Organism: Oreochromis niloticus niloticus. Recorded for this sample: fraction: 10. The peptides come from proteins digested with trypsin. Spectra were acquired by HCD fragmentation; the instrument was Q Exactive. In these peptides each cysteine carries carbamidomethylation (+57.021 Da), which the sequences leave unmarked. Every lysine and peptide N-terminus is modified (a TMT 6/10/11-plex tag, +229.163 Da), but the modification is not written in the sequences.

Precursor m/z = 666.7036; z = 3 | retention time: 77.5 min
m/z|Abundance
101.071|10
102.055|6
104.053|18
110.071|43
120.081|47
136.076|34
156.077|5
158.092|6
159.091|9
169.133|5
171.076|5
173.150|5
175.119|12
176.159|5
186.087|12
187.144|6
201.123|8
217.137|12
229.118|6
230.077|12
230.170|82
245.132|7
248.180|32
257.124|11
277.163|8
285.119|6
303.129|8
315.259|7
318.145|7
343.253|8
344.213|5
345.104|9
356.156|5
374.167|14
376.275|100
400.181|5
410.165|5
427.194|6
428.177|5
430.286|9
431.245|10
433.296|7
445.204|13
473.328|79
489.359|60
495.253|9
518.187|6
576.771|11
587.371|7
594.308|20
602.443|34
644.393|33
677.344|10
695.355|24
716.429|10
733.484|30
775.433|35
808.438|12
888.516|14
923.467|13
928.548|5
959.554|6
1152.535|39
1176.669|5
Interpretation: NSYTLDNDIMLIK (prob. 0.99)
Modified residues: only the fixed ones; Calculated monoisotopic mass: 1997.0909 Da; Precursor error: -1.0 ppm; Intensity explained: 53%; Cleavages seen: 11 of 12; Precursor neutral mass: 1997.089 Da; Cleavage: one end was not made by the enzyme
Fragment matches:
imm. M: 104.05
imm. Y: 136.08
LD-CO internal: 201.12
IM-CO internal: 217.14
LD internal: 229.12
DN internal: 230.08
tag ion: 230.17
IM internal: 245.13
b1: 344.21
DND internal: 345.10
y1: 376.28
b2: 431.25
y2: 489.36
b3: 594.31
y3: 602.44
b4-H2O: 677.34
b4: 695.36
y4: 733.48
y11-H2O 2+: 775.43
b5: 808.44
b6: 923.47
b8: 1152.54